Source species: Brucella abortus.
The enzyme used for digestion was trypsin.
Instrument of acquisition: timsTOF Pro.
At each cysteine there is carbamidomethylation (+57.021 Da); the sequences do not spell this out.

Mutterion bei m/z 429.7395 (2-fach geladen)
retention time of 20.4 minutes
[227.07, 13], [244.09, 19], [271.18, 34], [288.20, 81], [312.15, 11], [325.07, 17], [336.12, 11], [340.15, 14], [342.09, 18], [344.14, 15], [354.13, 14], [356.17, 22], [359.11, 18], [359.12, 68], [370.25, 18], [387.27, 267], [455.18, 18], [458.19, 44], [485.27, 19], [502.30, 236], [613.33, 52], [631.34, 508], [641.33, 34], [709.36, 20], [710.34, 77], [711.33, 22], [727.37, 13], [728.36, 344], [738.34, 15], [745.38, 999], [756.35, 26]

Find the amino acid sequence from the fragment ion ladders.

The neutral mass calculated from the precursor m/z 429.7395 and charge 2+ is 857.464 Da.

y series, C-terminal residue first, counted from water plus a proton (19.018):
y2 288.20: +269.18 = a gap that could be L/I + R
y3 387.27: +99.07 = V
y4 502.30: +115.03 = D
y5 631.34: +129.04 = E
y6 745.38: +114.04 = N
MH+ minus the last y ion: 113.09 = L/I

That gives LNEDV[269.18]; these steps do not settle the rest. I and L are not distinguished.

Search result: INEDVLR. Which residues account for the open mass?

The gap of 269.18 is LR, calculated 269.185.
Total: 857.461 Da calculated, 857.464 Da from the precursor.

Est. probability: 99%
Assigned peaks: 745.38 = y6 | 631.34 = y5 | 728.36 = y6-NH3 | 387.27 = y3 | 502.30 = y4 | 288.20 = y2 | 359.12 = int NED | 613.33 = y5-H2O | 458.19 = int NEDV | 271.18 = y2-NH3 | 244.09 = int NE | 485.27 = y4-NH3 | 455.18 = b4-NH3 | 370.25 = y3-NH3 | 344.14 = int EDV | 340.15 = b3-NH3 | 727.37 = y6-H2O